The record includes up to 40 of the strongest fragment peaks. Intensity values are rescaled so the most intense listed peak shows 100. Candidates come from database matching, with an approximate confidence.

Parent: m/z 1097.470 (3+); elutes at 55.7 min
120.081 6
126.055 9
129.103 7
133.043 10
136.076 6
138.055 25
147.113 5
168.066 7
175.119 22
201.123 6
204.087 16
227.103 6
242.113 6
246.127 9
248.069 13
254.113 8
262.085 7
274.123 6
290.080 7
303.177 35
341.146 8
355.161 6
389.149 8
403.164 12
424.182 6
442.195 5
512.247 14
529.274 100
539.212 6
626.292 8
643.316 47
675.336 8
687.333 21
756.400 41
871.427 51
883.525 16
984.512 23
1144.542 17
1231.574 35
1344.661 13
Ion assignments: y1 +R (175.119); y2 +Q (303.177); y4 +PE (529.274); y5 +N (643.316); y6 +L (756.400); y7 +D (871.427); y8 +I (984.512); y9 +C[+57.0215] (1144.542); y10 +S (1231.574); y11 +L (1344.661); b7 (675.336); y4-NH3 (512.247); y5-NH3 (626.292); b3-H2O (242.113); int(LS) (201.123); int(PE) (227.103); int(IC[+57.0215]-CO) (246.127); int(SC[+57.0215]) (248.069); int(C[+57.0215]T) (262.085); int(IC[+57.0215]) (274.123); int(C[+57.0215]E) (290.080); int(NPE) (341.146); int(PEQ) (355.161); int(C[+57.0215]ID) (389.149); int(IC[+57.0215]E) (403.164); C(cam) immonium (133.043)
Leading candidate: ASTSTNIC[+57.0215]ELC[+57.0215]TC[+57.0215]GDEM[+15.9949]LSC[+57.0215]IDLNPEQR
Confidence in the match: good
Alternative assignments: nothing close
Modified residues: carbamidomethylation on C8, carbamidomethylation on C11, carbamidomethylation on C13, oxidation on M17 and carbamidomethylation on C20; Formula: C128H212N38O53S5; Calculated monoisotopic mass: 3289.3666 Da; Matched intensity: 78%; Bonds covered: 11 of 27; Measured neutral mass: 3289.388 Da

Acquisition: Sampled organism(s): Homo sapiens. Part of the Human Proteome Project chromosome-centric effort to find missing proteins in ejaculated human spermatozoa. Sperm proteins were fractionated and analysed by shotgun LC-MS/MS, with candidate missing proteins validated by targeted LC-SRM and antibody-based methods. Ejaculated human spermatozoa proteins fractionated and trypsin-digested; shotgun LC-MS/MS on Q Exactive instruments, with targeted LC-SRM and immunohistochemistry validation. Sample details: material: ejaculated spermatozoa. The digestion used trypsin. The fragments were produced by HCD.